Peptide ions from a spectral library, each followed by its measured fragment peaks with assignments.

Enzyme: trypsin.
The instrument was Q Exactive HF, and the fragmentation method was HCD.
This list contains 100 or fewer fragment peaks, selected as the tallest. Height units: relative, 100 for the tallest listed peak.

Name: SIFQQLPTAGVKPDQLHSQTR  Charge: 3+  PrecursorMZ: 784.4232
165.102 13
173.129 34 a2
175.119 9 y1
199.180 10
201.123 19 b2
227.175 4
228.135 3 int. AGV
240.098 8
257.125 9 int. QQ
276.134 31 int. FQ
327.165 14 int. PTAG
340.125 7
348.192 6 b3
353.181 3
387.168 6
398.242 12
404.191 23 int. FQQ
408.222 3
426.235 20 int. PTAGV
491.256 11 y4
541.270 10 y9++
553.306 9
554.330 7 int. PTAGVK
587.304 11
592.101 5
596.271 3
603.339 6
604.310 9 b5
605.315 12 y10++
620.419 4
620.535 6
628.314 10 y5
631.740 7
648.378 9
651.437 6
656.047 6
664.681 3
665.985 6
666.100 6
667.528 7
670.329 5
670.446 5
673.983 7
679.454 6
683.362 7 y12++
685.228 6
687.888 8
695.351 6
695.804 6
696.089 6
698.100 8
708.355 7
709.252 7
709.662 8
711.302 7
713.772 6
714.610 3
717.005 5
717.724 8
718.884 10 y13++
719.700 3
720.853 3
721.951 9
722.742 3
722.854 6
722.967 3
724.794 7
727.531 4
734.175 6
741.402 3 y6
754.621 5
767.411 3
769.411 8 y14++
780.986 5
799.987 3
808.921 6 y15-H2O++
809.426 13 y15-NH3++
817.933 100 y15++
840.397 6
869.457 27 y7
874.476 28 y16++
929.499 3 y17-H2O++
929.996 16 y17-NH3++
938.507 12 y17++
940.432 6
985.489 8
994.022 9 y18-NH3++
1002.527 5 y18++
1076.076 8 y19++
1081.539 87 y9
1091.505 6
1154.571 6
1178.539 9
1209.632 25 y10
1341.602 11
1365.737 13 y12
1366.719 7
1436.757 3 y13
1538.798 4
1634.870 14 y15
Confidence: 99%

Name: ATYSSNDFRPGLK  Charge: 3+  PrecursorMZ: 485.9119
101.071 3
102.055 4
110.060 3
110.072 5
112.087 1 imm R-NH3
115.087 2
119.049 2
120.081 5 imm F
127.087 2
129.066 2
129.102 14 y1-H2O
130.086 6 y1-NH3
130.159 2
136.076 28 imm Y
143.118 7
145.097 8 a2
147.076 1
147.113 7 y1
155.081 4 b2-H2O
157.097 2
158.092 1
159.091 1
171.113 7
171.149 2
173.092 7 b2
175.071 2
175.119 8
178.087 1
185.165 2
186.222 100
187.144 4
197.128 1
199.180 4
201.087 1
202.084 1
223.108 4
225.098 1
227.175 1
228.134 2
237.123 7
244.165 2
246.180 1
247.107 1
251.102 1
260.143 1
270.181 2
286.085 1
301.186 1
359.223 3 y6++
375.234 2
414.269 4 y4
456.314 2
473.756 1 y8++
488.316 2
517.275 4 y9++
542.304 1
560.791 7 y10++
570.372 1 y5
589.347 2
601.341 4
613.339 1
642.319 2 y11++
674.377 1
686.377 2
700.409 6 y6-NH3
707.303 1
717.438 6 y6
718.451 2
745.376 3
771.460 2
799.479 5
832.469 3 y7
842.398 1
870.513 2
873.477 3
946.498 3 y8
992.480 1
1033.537 4 y9
1120.580 3 y10
1121.564 2
Confidence: 99%

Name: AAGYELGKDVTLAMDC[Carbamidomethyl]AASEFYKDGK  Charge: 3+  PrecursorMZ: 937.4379
193.097 18
200.103 11 b3
201.124 10 int. VT
204.134 19 y2
226.119 13
227.104 10
228.134 13
249.159 13
250.520 10
256.093 12
261.159 13
268.163 12
319.160 48 y3
335.172 25
447.257 58 y4
544.277 17 b11-H2O++
550.812 15
553.282 16 b11++
600.818 14 b12-H2O++
610.318 24 y5
645.839 15
669.673 15
715.794 16
757.391 65 y6
796.257 18
802.419 16
828.963 58
845.400 18
886.434 22 y7
941.060 24
973.453 76 y8
1004.507 24 b10
1044.500 100 y9
1087.544 54 b11-H2O
1105.561 44 b11
1106.540 21
1115.545 54 y10
1125.931 19
1218.636 41 b12
1275.572 47 y11
1276.588 51
1289.678 20 b13
1390.593 64 y12
1521.636 20 y13
Confidence: 99%

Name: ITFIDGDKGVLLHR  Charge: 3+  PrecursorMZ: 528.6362
110.072 11 imm H
120.081 91 imm F
129.102 55
130.086 18
136.076 11
142.123 33
143.117 18
147.113 24
152.107 9
157.134 15
159.092 5
173.129 50
175.119 54 y1
185.129 13
185.165 70 int. VL-CO
187.128 4
187.144 54 a2
197.129 18 b2-H2O
201.123 16 int. ID-CO
204.134 9
213.160 21 int. VL
215.139 32 b2
216.098 4
221.128 62 int. TF-CO
226.119 5
229.118 10 int. ID
233.165 51
244.130 8 int. DK
249.123 38 int. TF
261.160 11 y4-NH3++
270.181 4 int. GVL
272.171 9
283.140 4
295.151 4 y2-NH3
310.175 4
312.178 27 y2
331.127 9
331.199 29
344.196 15 b3-H2O
358.167 4
374.238 9
376.187 8 int. FID
401.165 10 int. IDGD
403.257 3 y7-NH3++
411.768 23 y7++
425.262 34 y3
457.240 5
475.251 5
484.258 15
497.794 52 y9++
511.282 4
514.297 5
538.346 59 y4
541.337 18
546.801 5
555.306 82 y10++
585.285 4
600.338 12
602.843 12 y11-H2O++
611.849 60 y11++
629.320 9
637.416 17 y5
642.312 5
644.345 23
676.875 4 y12-NH3++
685.383 70 y12++
693.328 3
694.317 4
694.436 100 y6
708.373 10
719.334 11
726.900 10 y13-H2O++
727.402 11 y13-H2O++ M+1
735.907 61 y13++
737.348 14
738.337 4
755.352 5
758.369 11
814.405 4
822.530 45 y7
832.417 12
841.426 8
842.428 27
844.426 29
850.431 10
868.451 5
869.448 8
871.450 5
908.467 4
935.487 4
937.545 10
945.516 4
955.515 19
994.576 45 y9
1054.538 4
1091.580 7
1092.583 10 y10-NH3
1109.607 71 y10
1169.565 9
1222.700 17 y11
Confidence: 99%

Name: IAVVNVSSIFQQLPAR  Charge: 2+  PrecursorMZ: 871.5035
120.081 9 imm F
129.103 5
130.066 2
136.076 4
141.102 2 int. PA-CO
143.118 4
157.134 5 a2
169.097 4 int. PA
169.133 3
171.150 3 int. VV-CO
175.119 13 y1
183.112 3 int. SI-H2O
185.128 41 b2
186.123 2 int. VN-CO
197.129 2
199.144 2 int. VV
201.124 3 int. SI
214.119 15 int. VN
227.103 3
229.118 3
239.175 11
243.132 3
280.167 3
284.196 34 b3
312.154 3
313.187 11 int. VVN
326.179 3 y3-NH3
338.242 4
343.208 31 y3
383.267 3 b4
384.225 3 int. AVVN
398.239 5
412.256 3 int. VVNV
452.287 3
456.295 15 y4
480.283 12 b5-NH3
483.296 7
496.247 3
497.310 4 b5
567.322 3 y5-NH3
584.344 3 y5
585.357 4
596.377 3 b6
712.408 10 y6
713.422 4
859.475 30 y7
972.557 16 y8
993.456 4
1059.591 23 y9
1128.612 4 y10-H2O
1146.627 100 y10
1245.708 19 y11
1246.690 17
1342.718 4 y12-NH3
1343.695 4
1359.737 54 y12
1458.810 10 y13
1459.810 14 y13 M+1
Confidence: 99%